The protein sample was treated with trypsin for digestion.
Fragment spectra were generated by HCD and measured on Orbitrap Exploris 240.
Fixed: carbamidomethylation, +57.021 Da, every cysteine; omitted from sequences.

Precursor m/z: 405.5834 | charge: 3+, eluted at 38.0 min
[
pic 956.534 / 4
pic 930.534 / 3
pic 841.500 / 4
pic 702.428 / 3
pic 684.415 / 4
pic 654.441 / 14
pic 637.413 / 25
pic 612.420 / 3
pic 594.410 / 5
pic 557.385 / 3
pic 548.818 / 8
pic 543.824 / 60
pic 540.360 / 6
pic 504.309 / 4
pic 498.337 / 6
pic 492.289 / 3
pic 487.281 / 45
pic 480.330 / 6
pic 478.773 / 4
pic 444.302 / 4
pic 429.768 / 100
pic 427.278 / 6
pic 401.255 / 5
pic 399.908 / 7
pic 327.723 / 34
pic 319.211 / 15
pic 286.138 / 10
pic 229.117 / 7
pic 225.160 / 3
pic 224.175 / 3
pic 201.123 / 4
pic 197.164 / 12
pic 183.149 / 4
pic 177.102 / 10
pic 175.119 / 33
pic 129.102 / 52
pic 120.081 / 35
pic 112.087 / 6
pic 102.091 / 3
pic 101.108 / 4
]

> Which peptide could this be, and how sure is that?
KLDGFPLLRR
Confidence in the match: almost certain

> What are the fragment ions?
y1 +R at 175.119, y3 +LR at 444.302, y4 +L at 557.385, y5 +P at 654.441, y5++ at 327.723, y6++ +F at 401.255, y7++ +G at 429.768, y8++ +D at 487.281, y9++ +L at 543.824, y3-NH3 at 427.278, y4-NH3 at 540.360, y5-NH3 at 637.413, y5-NH3++ at 319.211, y7-NH3 at 841.500, y8-NH3 at 956.534, y8-NH3++ at 478.773, b2-H2O at 224.175, b2-NH3 at 225.160, a1 at 101.108, parent-NH3+++ at 399.908, internal LD-CO at 201.123, internal LD at 229.117, internal LDG at 286.138, internal PLLR at 480.330, Imm-R-NH3 at 112.087, Imm-F at 120.081

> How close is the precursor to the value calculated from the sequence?
m/z (calc) = 405.5838; error = -0.9 ppm.

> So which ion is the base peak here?
The signal at m/z 429.768 is annotated y7++: the last 7 residues (GFPLLRR), charge 2+.

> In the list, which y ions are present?
y1, y3, y4, y5, y6, y7, y8 and y9.

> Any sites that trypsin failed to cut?
2; cleavage was missed after K1 and R9.